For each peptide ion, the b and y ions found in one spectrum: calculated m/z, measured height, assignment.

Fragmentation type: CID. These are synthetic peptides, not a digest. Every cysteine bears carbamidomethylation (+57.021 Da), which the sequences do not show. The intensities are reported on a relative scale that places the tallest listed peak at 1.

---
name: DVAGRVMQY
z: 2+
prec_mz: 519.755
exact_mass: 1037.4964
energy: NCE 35
mz: [182.08,215.10,250.13,286.14,310.14,343.16,365.19,377.19,412.71,429.22,441.18,462.24,499.26,540.25,598.33,696.35,729.37,753.37,824.41,857.43,923.48]
intensity: [0.34,0.35,0.01,0.11,0.35,0.02,0.01,0.01,0.76,1.00,0.19,0.02,0.12,0.08,0.25,0.04,0.75,0.33,0.99,0.96,0.01]
annotation: ["y1","b2","b5++","b3","y2","b4","b7++","y6++","y7++","b8++","y3","y8++","b5","y4","b6","y5","b7","y6","y7","b8","y8"]

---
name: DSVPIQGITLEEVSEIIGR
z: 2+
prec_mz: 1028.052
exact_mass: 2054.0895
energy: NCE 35
mz: [302.13,345.22,399.19,458.31,512.27,516.27,587.35,623.34,640.33,674.38,697.35,708.39,772.42,773.45,810.44,877.49,902.49,911.48,927.02,1031.54,1144.62,1153.61,1245.67,1282.65,1358.75,1381.72,1415.77,1468.75,1543.83,1597.80,1656.92,1710.88,1753.97,1823.96,1853.04,1880.99]
intensity: [0.01,0.03,0.01,0.05,0.01,0.01,0.04,0.01,0.02,0.11,0.01,0.01,0.04,0.07,0.03,1.00,0.08,0.02,0.03,0.03,0.07,0.01,0.23,0.01,0.03,0.02,0.13,0.01,0.04,0.01,0.01,0.01,0.02,0.01,0.01,0.01]
annotation: ["b3","y3","b4","y4","b5","y9++","y5","y11++","b6","y6","b7","y13++","y14++","y7","b8","y16++","y8","b9","y17++","y9","y10","b11","y11","b12","y12","b13","y13","b14","y14","b15","y15","b16","y16","b17","y17","b18"]

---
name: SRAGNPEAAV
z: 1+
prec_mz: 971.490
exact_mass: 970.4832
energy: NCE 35
mz: [315.18,372.20,389.20,486.24,486.26,583.29,600.30,657.32,712.34,728.36,783.37,854.41,884.46]
intensity: [0.01,0.02,0.09,0.58,0.58,0.06,0.01,0.01,1.00,0.02,0.16,0.32,0.03]
annotation: ["b3","b4","y4","b5","y5","b6","y6","y7","b7","y8","b8","b9","y9"]

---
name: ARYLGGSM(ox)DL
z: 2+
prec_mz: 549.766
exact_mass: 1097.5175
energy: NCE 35
mz: [228.15,247.13,281.16,353.19,391.21,394.16,426.71,481.20,484.22,504.29,514.25,538.22,561.31,595.24,618.34,705.37,708.32,852.40,871.39,967.43,1027.49]
intensity: [0.08,0.17,0.01,0.01,0.09,0.10,0.05,0.10,1.00,0.75,0.01,0.09,0.24,0.42,0.16,0.14,0.09,0.39,0.14,0.15,0.01]
annotation: ["b2","y2","b5++","b7++","b3","y3","b8++","y4","b9++","b4","y9++","y5","b5","y6","b6","b7","y7","b8","y8","b9","y9"]

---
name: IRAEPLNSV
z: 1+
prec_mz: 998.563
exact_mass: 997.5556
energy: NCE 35
mz: [319.16,341.23,432.25,470.27,529.30,567.32,658.34,680.41,729.38,794.45,881.48,885.48]
intensity: [0.01,0.07,0.01,1.00,0.56,0.03,0.02,0.11,0.02,0.28,0.24,0.07]
annotation: ["y3","b3","y4","b4","y5","b5","y6","b6","y7","b7","b8","y8"]

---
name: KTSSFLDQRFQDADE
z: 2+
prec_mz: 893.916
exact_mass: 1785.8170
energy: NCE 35
mz: [263.09,317.18,334.12,390.20,404.21,449.15,454.23,532.28,551.28,562.24,577.21,605.81,618.78,664.37,669.84,692.31,724.28,727.36,735.83,762.88,779.34,779.39,820.39,829.87,880.38,907.45,1008.44,1063.55,1123.47,1210.62,1236.55,1338.68,1383.62,1453.71,1470.65,1524.74,1557.68,1639.77,1658.73]
intensity: [0.01,0.01,0.01,0.01,0.01,0.01,0.01,0.01,0.03,0.01,0.03,0.01,0.01,0.06,0.10,0.01,0.02,0.40,0.01,0.14,0.61,0.61,1.00,0.12,0.06,0.01,0.62,0.07,0.18,0.08,0.13,0.03,0.05,0.01,0.04,0.01,0.09,0.01,0.08]
annotation: ["y2","b3","y3","b7++","b4","y4","b8++","b9++","b5","y9++","y5","b10++","y10++","b6","b11++","y11++","y6","b12++","y12++","b13++","y13++","b7","b14++","y14++","y7","b8","y8","b9","y9","b10","y10","b11","y11","b12","y12","b13","y13","b14","y14"]

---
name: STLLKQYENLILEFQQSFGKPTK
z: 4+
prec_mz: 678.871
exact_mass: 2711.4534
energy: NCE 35
mz: [226.47,237.16,248.16,255.48,265.67,272.18,298.17,302.17,336.21,339.20,345.21,382.72,415.26,417.74,432.89,446.75,470.59,473.31,482.26,510.78,530.33,539.28,543.35,545.98,583.99,584.31,595.82,648.83,652.37,671.41,677.40,681.36,705.37,708.91,724.04,761.92,764.43,766.74,773.43,790.09,804.44,818.46,822.44,834.47,846.96,856.12,875.48,875.81,892.49,910.99,940.00,963.51,975.02,1018.54,1020.55,1021.53,1077.56,1085.56,1120.58,1167.62,1184.63,1190.64,1283.68,1296.66,1303.73,1409.74,1416.81]
intensity: [0.01,0.01,0.01,0.01,0.01,0.01,0.01,0.01,0.01,0.01,0.01,0.01,0.02,0.01,0.01,0.01,0.03,0.01,0.03,0.02,0.04,0.05,0.02,0.02,0.08,0.08,0.22,0.15,0.09,0.01,0.01,0.01,0.67,0.04,0.01,1.00,0.02,0.12,0.03,0.01,0.25,0.07,0.01,0.02,0.01,0.01,0.31,0.31,0.01,0.01,0.03,0.03,0.01,0.01,0.01,0.01,0.05,0.01,0.01,0.01,0.01,0.05,0.01,0.01,0.01,0.01,0.01]
annotation: ["y6+++","y4++","y2","y7+++","y5++","b5++","y8+++","b3","b6++","y6++","y3","y7++","b4","b7++","y11+++","y8++","y12+++","y4","b8++","y9++","y5","b9++","b5","y14+++","y15+++","y10++","b10++","y11++","b11++","b6","y6","y17+++","y12++","b12++","y18+++","y13++","y7","y19+++","b13++","b20+++","y20+++","y14++","b21+++","b7","b14++","b22+++","y15++","y22+++","y8","b15++","y16++","b8","b16++","b17++","y9","y17++","b9","y18++","b19++","y10","b20++","b10","b22++","y11","b11","y12","b12"]

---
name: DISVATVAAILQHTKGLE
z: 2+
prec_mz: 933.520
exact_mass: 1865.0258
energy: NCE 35
mz: [316.15,318.17,415.22,446.26,486.26,547.31,555.32,587.30,640.37,660.37,684.37,686.37,690.90,710.89,726.41,757.41,775.95,803.45,812.43,819.46,828.45,859.99,876.01,925.51,941.53,1038.59,1054.61,1109.63,1180.67,1182.67,1279.74,1319.73,1380.78,1420.78,1451.82,1548.87,1550.89,1605.90,1637.92,1718.98]
intensity: [0.02,0.01,0.02,0.12,0.09,0.16,0.04,0.07,0.12,0.05,0.34,0.09,0.07,0.09,0.07,0.16,0.11,0.58,0.44,0.28,0.45,1.00,0.24,0.26,0.20,0.23,0.34,0.35,0.47,0.06,0.14,0.10,0.11,0.11,0.15,0.04,0.02,0.02,0.08,0.02]
annotation: ["b3","y3","b4","y4","b5","y5","y10++","b6","y12++","b13++","y6","b7","y13++","b14++","y14++","b8","y15++","b16++","y7","y16++","b9","b17++","y17++","y8","b10","y9","b11","y10","y11","b12","y12","b13","y13","b14","y14","b15","y15","b16","y16","b17"]

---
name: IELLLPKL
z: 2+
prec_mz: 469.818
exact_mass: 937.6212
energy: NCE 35
mz: [132.10,243.13,260.20,292.21,348.75,356.22,357.25,404.27,413.28,469.30,470.33,582.39,583.42,679.44,696.50,807.53,825.54]
intensity: [0.01,0.58,0.09,0.01,0.04,0.35,0.49,0.14,0.04,0.01,0.01,0.19,0.40,0.02,1.00,0.04,0.08]
annotation: ["y1","b2","y2","y5++","y6++","b3","y3","b7++","y7++","b4","y4","b5","y5","b6","y6","b7","y7"]

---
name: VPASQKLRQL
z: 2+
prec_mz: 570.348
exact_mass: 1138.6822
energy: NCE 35
mz: [197.13,260.16,268.17,306.18,329.22,355.20,362.72,393.25,416.26,436.77,440.77,472.29,483.26,504.80,520.81,529.35,611.35,657.44,724.44,785.50,872.53,880.54,943.57,1040.62]
intensity: [0.02,0.01,0.02,0.01,0.01,0.01,0.01,0.01,0.11,0.07,0.02,0.10,0.03,0.19,1.00,0.14,0.04,0.09,0.03,0.05,0.11,0.06,0.11,0.02]
annotation: ["b2","y2","b3","b6++","y5++","b4","b7++","y6++","y3","y7++","b8++","y8++","b5","b9++","y9++","y4","b6","y5","b7","y6","y7","b8","y8","y9"]

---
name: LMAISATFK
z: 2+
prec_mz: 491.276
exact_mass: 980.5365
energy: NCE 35
mz: [147.11,245.13,277.15,294.18,316.17,369.21,395.23,429.25,434.73,466.27,516.29,553.30,587.32,666.38,688.37,737.42,835.44,868.46]
intensity: [0.01,0.26,0.01,0.01,0.11,0.01,0.01,0.06,0.03,0.04,0.01,0.17,0.01,0.15,0.01,1.00,0.01,0.04]
annotation: ["y1","b2","y5++","y2","b3","y7++","y3","b4","y8++","y4","b5","y5","b6","y6","b7","y7","b8","y8"]

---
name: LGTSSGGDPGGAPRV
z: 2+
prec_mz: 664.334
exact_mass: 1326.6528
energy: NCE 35
mz: [272.16,274.19,327.19,359.19,371.24,413.21,442.28,446.22,485.24,499.30,503.25,528.76,556.32,560.27,579.28,605.79,607.79,653.37,675.29,768.40,772.35,825.42,829.37,882.44,886.39,957.43,969.47,1054.48,1056.51,1157.55,1210.58,1214.58]
intensity: [0.05,0.01,0.01,0.01,0.26,0.01,0.08,0.02,0.07,0.06,0.02,0.04,0.04,0.01,0.11,0.10,0.06,1.00,0.24,0.08,0.01,0.15,0.03,0.34,0.04,0.19,0.22,0.01,0.07,0.01,0.01,0.01]
annotation: ["b3","y2","y7++","b4","y3","y9++","y4","b5","y11++","y5","b6","y12++","y6","b7","y13++","b14++","y14++","y7","b8","y8","b9","y9","b10","y10","b11","b12","y11","b13","y12","y13","b14","y14"]

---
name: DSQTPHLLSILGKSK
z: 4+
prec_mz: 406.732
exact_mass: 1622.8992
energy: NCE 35
mz: [140.43,147.11,178.12,203.07,210.13,215.81,234.14,266.68,282.52,320.21,323.22,331.12,362.24,365.90,366.73,390.19,398.25,419.26,423.28,431.93,432.17,446.73,464.26,474.62,479.82,490.25,493.27,529.23,532.35,546.79,548.35,596.87,603.33,645.43,647.40,666.28,711.43,732.46,739.40,779.37,845.55,892.45,958.63,979.48]
intensity: [0.01,0.01,0.01,0.04,0.01,0.01,0.01,0.02,0.01,0.01,0.01,0.01,0.01,0.03,0.01,0.01,1.00,0.04,0.01,0.28,0.28,0.01,0.01,0.24,0.02,0.01,0.01,0.01,0.02,0.01,0.02,0.03,0.01,0.01,0.01,0.01,0.01,0.01,0.01,0.01,0.01,0.01,0.01,0.01]
annotation: ["y4+++","y1","y5+++","b2","y4++","y6+++","y2","y5++","y8+++","y9+++","y6++","b3","y3","y10+++","y7++","b7++","y11+++","y4","y8++","y12+++","b4","b8++","b13+++","y13+++","y9++","b9++","b14+++","b5","y5","b10++","y10++","y11++","b11++","y6","y12++","b6","y13++","y7","b14++","b7","y8","b8","y9","b9"]

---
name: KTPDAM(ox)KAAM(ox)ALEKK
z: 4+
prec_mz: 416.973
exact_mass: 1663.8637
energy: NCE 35
mz: [138.11,147.11,173.12,196.80,230.15,257.14,259.17,269.49,275.21,287.15,293.17,294.69,327.20,330.65,335.86,359.84,368.21,383.52,384.88,394.70,404.25,408.55,421.21,430.22,439.24,442.23,446.90,464.23,465.74,479.25,503.29,506.93,513.27,539.26,574.78,576.81,588.37,612.33,631.32,660.30,669.84,695.84,718.37,735.41,788.40,806.44,859.43,877.48,930.47,1077.51]
intensity: [0.05,0.02,0.01,0.01,0.02,0.01,0.02,0.01,0.05,0.02,0.01,0.01,0.01,0.01,0.01,0.06,0.02,0.01,0.07,0.01,0.10,0.54,0.01,0.01,0.08,0.11,0.02,0.01,0.04,1.00,0.09,0.06,0.73,0.04,0.11,0.02,0.05,0.04,0.02,0.01,0.08,0.12,0.01,0.01,0.01,0.01,0.01,0.01,0.01,0.01]
annotation: ["y2++","y1","y4+++","y5+++","b2","b5++","y4++","y7+++","y2","b8+++","y8+++","y5++","b3","b6++","y9+++","b10+++","y6++","b11+++","y10+++","b7++","y3","y11+++","b12+++","b8++","y8++","b4","y12+++","b13+++","b9++","y13+++","y9++","b14+++","b5","b10++","b11++","y10++","y5","y11++","b12++","b6","y12++","b13++","y13++","y6","b7","y7","b8","y8","b9","b10"]